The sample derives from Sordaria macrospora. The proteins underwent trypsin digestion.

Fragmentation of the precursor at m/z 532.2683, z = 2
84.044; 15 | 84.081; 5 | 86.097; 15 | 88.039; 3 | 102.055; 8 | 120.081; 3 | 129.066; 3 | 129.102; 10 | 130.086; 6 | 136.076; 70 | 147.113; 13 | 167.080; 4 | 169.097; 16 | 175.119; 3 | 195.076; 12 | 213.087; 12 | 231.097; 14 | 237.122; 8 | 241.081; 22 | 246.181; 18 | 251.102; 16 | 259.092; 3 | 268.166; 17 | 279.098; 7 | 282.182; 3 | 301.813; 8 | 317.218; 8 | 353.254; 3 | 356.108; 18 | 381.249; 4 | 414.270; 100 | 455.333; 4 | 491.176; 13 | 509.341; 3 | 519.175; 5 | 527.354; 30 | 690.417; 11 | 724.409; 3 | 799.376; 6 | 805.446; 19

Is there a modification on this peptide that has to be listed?
None to report.

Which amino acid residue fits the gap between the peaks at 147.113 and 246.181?
Gap of 99.068 observed, consistent with residue mass 99.068 for valine (V).

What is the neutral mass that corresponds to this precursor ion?
The value is 1062.522 Da, the product of (m/z − 1.00728) and 2.

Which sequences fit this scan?
1. EEDYLPAVK (high)

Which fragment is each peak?
84.044,Imm-E-H2O
84.081,Imm-K-NH3
86.097,Imm-L/I
88.039,Imm-D
102.055,a1
129.102,y1-H2O
130.086,y1-NH3
136.076,Imm-Y
147.113,y1
169.097,int(PA)
231.097,a2
241.081,b2-H2O
246.181,y2
251.102,int(DY-CO)
259.092,b2
268.166,int(PAV)
279.098,int(DY)
282.182,int(LPA)
317.218,y3
356.108,b3-H2O
381.249,int(LPAV)
414.270,y4
519.175,b4-H2O
527.354,y5
690.417,y6
805.446,y7

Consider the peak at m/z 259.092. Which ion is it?
The ion at m/z 259.092 is b2, corresponding to the first 2 residues (EE), charge 1+.

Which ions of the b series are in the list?
b2.